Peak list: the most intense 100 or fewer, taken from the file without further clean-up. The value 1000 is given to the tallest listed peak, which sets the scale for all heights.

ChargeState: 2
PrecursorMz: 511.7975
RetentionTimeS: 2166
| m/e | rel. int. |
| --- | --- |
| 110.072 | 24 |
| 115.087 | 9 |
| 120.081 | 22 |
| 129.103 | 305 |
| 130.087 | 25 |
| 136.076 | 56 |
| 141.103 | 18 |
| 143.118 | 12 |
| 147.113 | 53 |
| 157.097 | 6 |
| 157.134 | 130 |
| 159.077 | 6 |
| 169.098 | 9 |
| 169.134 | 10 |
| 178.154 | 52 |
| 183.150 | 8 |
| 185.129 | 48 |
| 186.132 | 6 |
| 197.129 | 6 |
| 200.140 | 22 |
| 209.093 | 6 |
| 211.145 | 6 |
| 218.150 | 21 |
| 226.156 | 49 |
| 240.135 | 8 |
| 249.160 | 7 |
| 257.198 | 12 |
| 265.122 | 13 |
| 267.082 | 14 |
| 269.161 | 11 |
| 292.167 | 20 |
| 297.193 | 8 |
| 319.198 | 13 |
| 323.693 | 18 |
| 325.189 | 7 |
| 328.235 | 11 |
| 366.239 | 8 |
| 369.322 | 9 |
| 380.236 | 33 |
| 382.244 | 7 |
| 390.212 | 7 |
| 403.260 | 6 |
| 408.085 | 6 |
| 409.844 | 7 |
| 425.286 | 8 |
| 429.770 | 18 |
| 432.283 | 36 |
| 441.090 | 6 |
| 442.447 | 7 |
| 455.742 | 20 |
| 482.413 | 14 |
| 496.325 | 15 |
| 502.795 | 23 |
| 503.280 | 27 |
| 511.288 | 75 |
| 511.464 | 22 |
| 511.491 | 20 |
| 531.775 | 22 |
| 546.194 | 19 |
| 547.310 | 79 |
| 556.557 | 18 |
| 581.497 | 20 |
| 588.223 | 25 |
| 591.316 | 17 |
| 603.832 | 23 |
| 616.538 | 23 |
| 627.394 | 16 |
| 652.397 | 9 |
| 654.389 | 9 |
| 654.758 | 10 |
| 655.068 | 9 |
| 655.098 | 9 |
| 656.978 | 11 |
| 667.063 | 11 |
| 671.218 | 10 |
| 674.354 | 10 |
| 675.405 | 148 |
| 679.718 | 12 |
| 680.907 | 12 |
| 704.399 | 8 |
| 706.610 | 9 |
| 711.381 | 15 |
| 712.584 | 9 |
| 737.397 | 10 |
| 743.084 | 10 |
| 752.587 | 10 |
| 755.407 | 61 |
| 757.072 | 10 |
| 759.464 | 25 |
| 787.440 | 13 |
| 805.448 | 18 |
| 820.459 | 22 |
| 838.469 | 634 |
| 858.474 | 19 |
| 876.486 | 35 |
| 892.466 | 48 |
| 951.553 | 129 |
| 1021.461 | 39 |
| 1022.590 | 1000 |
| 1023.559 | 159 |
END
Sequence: ALYKDLTAK, 99%
Modified residues: none
Chemical formula: C47H79N11O14
Calculated monoisotopic mass: 1021.5808 Da
Bonds covered: 8 of 8
Protein match: Tetratricopeptide repeat protein 13 (TTC13, Q8NBP0)
Species: Homo sapiens
Observed mass: 1021.580 Da
Stretches of unproven order: none
Annotated peaks: 129.103 -> y1-H2O, 130.087 -> y1-NH3, 136.076 -> imm. Y, 147.113 -> y1, 157.134 -> a2, 185.129 -> b2, 186.132 -> b2 isotope, 200.140 -> y2-H2O, 218.150 -> y2, 292.167 -> YK internal, 319.198 -> y3, 432.283 -> y4, 502.795 -> prec-H2O^2+, 547.310 -> y5, 591.316 -> b5, 675.405 -> y6, 704.399 -> b6, 787.440 -> b7-H2O, 805.448 -> b7, 820.459 -> y7-H2O, 838.469 -> y7, 858.474 -> b8-H2O, 876.486 -> b8, 951.553 -> y8, 1022.590 -> prec

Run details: Sample source (organism): Homo sapiens. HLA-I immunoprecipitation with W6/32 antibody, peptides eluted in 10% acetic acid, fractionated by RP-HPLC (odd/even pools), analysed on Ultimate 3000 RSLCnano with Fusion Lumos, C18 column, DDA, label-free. Conditions of this sample: strain: ECN90 beta-cell line; material: pancreatic beta cells; treatment: interferon-alpha; fraction: odd HPLC fractions pool. Note that the peptides were measured with no protease digestion.